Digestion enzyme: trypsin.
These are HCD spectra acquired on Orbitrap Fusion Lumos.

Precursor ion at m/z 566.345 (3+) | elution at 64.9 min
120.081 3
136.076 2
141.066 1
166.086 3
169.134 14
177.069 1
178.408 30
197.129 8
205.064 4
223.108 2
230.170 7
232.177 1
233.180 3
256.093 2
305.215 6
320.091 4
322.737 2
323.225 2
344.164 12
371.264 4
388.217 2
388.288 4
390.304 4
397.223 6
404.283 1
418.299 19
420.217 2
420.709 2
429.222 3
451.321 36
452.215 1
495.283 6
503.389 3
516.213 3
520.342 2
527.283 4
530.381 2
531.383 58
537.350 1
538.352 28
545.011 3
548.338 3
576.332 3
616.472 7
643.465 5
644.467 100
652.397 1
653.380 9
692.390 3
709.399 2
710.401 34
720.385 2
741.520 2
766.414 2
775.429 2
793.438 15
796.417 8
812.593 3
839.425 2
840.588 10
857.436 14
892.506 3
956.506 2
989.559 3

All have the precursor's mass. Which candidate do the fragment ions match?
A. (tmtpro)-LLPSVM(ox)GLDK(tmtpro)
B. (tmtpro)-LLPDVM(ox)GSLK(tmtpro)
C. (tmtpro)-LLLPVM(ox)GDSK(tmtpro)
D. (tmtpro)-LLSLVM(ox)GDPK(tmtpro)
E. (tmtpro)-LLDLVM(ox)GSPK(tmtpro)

Final answer: C, (tmtpro)-LLLPVM(ox)GDSK(tmtpro).

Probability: 0.99
Peaks accounted for:
* 644.47 = b(3)
* 531.38 = b(2)
* 451.32 = y(1)
* 710.40 = y(4)
* 538.35 = y(2)
* 418.30 = b(1)
* 793.44 = y(5)-CH4SO
* 169.13 = int PV-CO
* 857.44 = y(5)
* 344.16 = int PVM(ox)
* 840.59 = b(5)
* 653.38 = y(3)
* 197.13 = int PV
* 616.47 = a(3)
* 305.22 = whole tag
* 397.22 = y(5)-CH4SO^2
* 495.28 = y(7)-CH4SO^2
* 205.06 = int M(ox)G
* 527.28 = y(7)^2
* 390.30 = a(1)
* 320.09 = int M(ox)GD
* 429.22 = y(5)^2
* 812.59 = a(5)
* 516.21 = int PVM(ox)GD
* 503.39 = a(2)
* 545.01 = prec-CH4SO^3
* 892.51 = y(6)-CH4SO
* 692.39 = y(4)-H2O
* 989.56 = y(7)-CH4SO
* 956.51 = y(6)
* 741.52 = b(4)
* 420.22 = y(5)-H2O^2
* 520.34 = y(2)-H2O
* 420.71 = y(5)-NH3^2
* 839.43 = y(5)-H2O
* 177.07 = int M(ox)G-CO